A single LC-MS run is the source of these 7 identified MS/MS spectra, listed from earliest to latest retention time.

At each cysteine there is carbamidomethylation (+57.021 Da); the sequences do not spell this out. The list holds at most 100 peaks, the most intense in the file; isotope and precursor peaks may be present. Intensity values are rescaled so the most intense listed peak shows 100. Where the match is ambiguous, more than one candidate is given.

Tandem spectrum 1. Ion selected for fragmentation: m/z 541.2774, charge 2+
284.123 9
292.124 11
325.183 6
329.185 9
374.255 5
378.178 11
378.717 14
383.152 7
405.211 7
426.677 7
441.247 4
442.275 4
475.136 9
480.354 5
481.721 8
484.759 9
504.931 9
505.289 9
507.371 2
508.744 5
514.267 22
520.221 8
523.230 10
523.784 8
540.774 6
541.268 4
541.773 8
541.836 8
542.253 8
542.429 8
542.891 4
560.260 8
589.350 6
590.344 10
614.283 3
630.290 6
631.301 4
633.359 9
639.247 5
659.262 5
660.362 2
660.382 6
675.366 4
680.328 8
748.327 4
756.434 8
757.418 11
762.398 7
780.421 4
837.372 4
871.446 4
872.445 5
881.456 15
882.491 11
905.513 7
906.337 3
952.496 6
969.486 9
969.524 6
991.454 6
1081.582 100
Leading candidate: EATFQALSSK
Confidence in the match: fairly high
Calculated mass: 1080.5451 Da
Intensity explained: 13%
Assigned peaks: 881.46: y8+, 633.36: y6+, 284.12: b3-H2O+, 505.29: y5+, 762.40: y7-H2O+, 952.50: y9+, 630.29: b6-H2O+, 441.25: y8++, 780.42: y7+

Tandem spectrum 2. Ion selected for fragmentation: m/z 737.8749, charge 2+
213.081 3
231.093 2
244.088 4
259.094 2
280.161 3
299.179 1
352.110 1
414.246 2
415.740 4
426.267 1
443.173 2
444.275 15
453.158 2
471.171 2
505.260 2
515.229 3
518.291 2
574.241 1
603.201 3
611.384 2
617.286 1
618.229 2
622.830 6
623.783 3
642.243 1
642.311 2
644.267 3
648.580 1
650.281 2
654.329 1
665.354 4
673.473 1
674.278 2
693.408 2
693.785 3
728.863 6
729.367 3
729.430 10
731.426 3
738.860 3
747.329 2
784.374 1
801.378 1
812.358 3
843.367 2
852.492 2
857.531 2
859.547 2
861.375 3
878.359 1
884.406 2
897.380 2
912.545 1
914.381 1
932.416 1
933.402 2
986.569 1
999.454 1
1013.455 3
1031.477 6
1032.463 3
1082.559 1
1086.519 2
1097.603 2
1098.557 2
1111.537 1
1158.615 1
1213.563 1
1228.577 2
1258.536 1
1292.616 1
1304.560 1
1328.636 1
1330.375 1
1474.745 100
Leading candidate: ETEEEKWVPVTK
Confidence in the match: fairly high
Calculated mass: 1473.7351 Da
Intensity explained: 59%
Assigned peaks: 1474.75: precursor+, 444.28: y4+, 729.43: y6+, 728.86: precursor-H2O++, 1031.48: b8+, 622.83: y10++, 729.37: precursor-H2O++ isotope, 1013.46: b8-H2O+, 1097.60: y9-H2O+, 471.17: b4-H2O+, 618.23: b5+, 231.09: b2+, 857.53: y7+, 426.27: y4-H2O+, 1328.64: b11+, 932.42: b7+, 986.57: y8+, 914.38: b7-H2O+

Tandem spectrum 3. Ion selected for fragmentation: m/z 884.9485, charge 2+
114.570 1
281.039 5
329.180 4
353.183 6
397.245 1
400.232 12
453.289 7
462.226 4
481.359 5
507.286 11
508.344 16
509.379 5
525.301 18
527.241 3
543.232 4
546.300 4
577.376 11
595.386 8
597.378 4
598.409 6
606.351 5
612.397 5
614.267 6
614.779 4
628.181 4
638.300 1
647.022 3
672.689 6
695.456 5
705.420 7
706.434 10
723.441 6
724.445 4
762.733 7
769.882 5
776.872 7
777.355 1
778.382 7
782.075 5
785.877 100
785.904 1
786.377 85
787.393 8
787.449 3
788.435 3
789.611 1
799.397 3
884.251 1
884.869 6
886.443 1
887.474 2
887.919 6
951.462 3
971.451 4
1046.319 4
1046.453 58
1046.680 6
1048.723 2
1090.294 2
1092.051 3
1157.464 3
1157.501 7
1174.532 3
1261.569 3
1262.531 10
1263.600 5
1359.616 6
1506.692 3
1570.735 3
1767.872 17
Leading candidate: VVPVLSQPDDAWTGER
Confidence in the match: fairly high
Calculated mass: 1767.8792 Da
Intensity explained: 58%
Assigned peaks: 785.88: y14++, 786.38: y14++ isotope, 1046.45: y9+, 525.30: internal PVLSQ, 508.34: b5+, 577.38: b6-H2O+, 595.39: b6+, 1157.50: y10-NH3+, 705.42: b7-H2O+, 776.87: y14-H2O++, 723.44: b7+, 724.45: b7+ isotope, 462.23: y4+, 329.18: internal LSQ, 1261.57: y11+, 1570.74: y14+, 1174.53: y10+, 397.25: internal PVLS, 777.36: y14-NH3++

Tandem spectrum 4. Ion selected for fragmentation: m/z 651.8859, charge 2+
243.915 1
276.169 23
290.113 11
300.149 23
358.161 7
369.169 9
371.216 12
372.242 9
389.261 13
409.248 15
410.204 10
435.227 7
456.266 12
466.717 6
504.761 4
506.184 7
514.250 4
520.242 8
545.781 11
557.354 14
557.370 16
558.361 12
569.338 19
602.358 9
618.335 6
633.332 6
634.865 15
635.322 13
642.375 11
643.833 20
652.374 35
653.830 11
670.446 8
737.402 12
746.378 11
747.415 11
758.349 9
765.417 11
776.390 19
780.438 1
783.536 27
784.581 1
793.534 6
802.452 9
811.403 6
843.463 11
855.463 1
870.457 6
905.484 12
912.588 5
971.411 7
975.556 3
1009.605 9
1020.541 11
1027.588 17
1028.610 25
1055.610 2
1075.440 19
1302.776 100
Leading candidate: FKDEIIPVLTK
Confidence in the match: high
Calculated mass: 1301.7595 Da
Intensity explained: 35%
Assigned peaks: 1302.78: precursor+, 783.54: y7+, 276.17: b2+, 569.34: y10-H2O++, 1027.59: y9+, 557.37: y5+, 843.46: b7+, 1009.61: y9-H2O+, 520.24: b4+, 670.45: y6+, 358.16: internal DEI, 633.33: b5+, 912.59: y8+, 1055.61: b9+

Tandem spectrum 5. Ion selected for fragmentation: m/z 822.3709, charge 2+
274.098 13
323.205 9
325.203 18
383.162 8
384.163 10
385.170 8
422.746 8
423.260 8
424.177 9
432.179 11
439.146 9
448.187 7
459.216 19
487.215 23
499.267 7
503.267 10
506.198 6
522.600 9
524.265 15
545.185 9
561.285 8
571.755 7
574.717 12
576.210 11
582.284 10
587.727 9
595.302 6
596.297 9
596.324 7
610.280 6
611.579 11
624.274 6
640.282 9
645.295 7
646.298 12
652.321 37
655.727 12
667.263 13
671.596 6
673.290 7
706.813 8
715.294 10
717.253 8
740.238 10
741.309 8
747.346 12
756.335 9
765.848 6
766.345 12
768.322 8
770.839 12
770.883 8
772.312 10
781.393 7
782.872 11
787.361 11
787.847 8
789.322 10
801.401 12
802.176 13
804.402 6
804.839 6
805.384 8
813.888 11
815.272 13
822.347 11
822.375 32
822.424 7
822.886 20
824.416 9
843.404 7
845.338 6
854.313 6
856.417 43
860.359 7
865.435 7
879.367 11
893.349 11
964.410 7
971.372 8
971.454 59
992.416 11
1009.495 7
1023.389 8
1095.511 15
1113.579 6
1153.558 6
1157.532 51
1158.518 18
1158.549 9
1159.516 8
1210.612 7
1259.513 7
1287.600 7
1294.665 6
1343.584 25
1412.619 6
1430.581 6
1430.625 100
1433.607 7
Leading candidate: NVSGEWDGFGAEFTK
Confidence in the match: high
Calculated mass: 1642.7264 Da
Intensity explained: 37%
Assigned peaks: 1430.63: y13+, 971.45: y9+, 1157.53: y10+, 856.42: y8+, 652.32: y6+, 1343.58: y12+, 487.22: b5+, 459.22: a5+, 524.27: y4+, 992.42: b9+, 756.34: y14-H2O++, 706.81: y13-H2O++, 645.30: a6+, 781.39: y7-H2O+, 673.29: b6+, 964.41: a9+, 1412.62: y13-H2O+, 845.34: b8+, 506.20: internal WDGF, 595.30: y5+

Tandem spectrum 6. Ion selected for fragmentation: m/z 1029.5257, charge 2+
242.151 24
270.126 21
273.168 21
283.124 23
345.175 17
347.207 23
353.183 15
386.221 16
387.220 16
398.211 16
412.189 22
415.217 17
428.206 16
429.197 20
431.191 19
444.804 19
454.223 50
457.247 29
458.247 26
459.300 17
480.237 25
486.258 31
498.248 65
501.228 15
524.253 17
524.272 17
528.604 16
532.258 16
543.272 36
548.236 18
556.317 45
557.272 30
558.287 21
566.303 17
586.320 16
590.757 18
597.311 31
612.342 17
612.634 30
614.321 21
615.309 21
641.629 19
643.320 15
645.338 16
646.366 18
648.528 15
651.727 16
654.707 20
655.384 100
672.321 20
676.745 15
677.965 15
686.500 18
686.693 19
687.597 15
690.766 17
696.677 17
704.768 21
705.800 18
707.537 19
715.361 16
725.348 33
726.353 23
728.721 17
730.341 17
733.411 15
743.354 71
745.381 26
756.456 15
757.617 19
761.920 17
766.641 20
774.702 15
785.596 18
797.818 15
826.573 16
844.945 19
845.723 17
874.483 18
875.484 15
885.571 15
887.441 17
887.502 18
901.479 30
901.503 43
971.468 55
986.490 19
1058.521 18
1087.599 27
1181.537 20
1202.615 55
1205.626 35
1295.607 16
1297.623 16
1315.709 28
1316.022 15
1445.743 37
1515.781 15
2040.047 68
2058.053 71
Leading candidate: AGELTAAELDSVM(+15.99)VVVANPR
Confidence in the match: high
Calculated mass: 2057.0463 Da
Intensity explained: 34%
Assigned peaks: 655.38: y6+, 743.35: b8+, 2058.05: precursor+, 1202.62: y11+, 971.47: b10+, 454.22: b5-H2O+, 556.32: y5+, 901.50: y8+, 543.27: b6+, 725.35: b8-H2O+, 457.25: y4+, 1315.71: y12+, 1087.60: y10+, 726.35: b8-H2O+ isotope, 614.32: b7+, 429.20: internal AELD, 1058.52: b11+, 415.22: internal ELTA, 586.32: a7+, 715.36: a8+, 386.22: y3+, 1515.78: y14+, 353.18: b4-H2O+

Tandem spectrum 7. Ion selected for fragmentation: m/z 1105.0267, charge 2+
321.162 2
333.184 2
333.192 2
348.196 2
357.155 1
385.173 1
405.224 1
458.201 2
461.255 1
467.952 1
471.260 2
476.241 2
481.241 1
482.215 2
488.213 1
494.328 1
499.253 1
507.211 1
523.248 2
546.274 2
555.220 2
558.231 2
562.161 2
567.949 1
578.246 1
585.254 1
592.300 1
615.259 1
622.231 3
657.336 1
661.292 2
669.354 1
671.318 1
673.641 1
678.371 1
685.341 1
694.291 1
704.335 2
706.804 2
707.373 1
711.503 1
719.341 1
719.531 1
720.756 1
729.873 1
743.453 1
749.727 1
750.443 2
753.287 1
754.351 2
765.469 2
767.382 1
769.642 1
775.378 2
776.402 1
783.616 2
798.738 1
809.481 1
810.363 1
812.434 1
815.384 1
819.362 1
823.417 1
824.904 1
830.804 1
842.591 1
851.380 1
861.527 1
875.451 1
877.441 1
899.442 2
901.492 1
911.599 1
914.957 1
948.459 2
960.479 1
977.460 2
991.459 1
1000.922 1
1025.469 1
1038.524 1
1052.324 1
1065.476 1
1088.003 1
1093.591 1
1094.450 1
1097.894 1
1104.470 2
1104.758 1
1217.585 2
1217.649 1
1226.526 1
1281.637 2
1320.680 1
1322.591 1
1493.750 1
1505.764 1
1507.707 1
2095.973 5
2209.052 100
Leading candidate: LPMFGCTDATQVLAEVEEAK
Confidence in the match: fairly high
Calculated mass: 2208.0443 Da
Intensity explained: 49%
Assigned peaks: 2209.05: precursor+, 2095.97: y19+, 704.34: y6+, 476.24: y4+, 775.38: y7+, 546.27: b5+, 991.46: y18-NH3++, 1094.45: b10+

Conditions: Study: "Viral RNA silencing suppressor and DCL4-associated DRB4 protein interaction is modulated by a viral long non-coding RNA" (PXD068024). The sample derives from Nicotiana benthamiana. Protease: trypsin.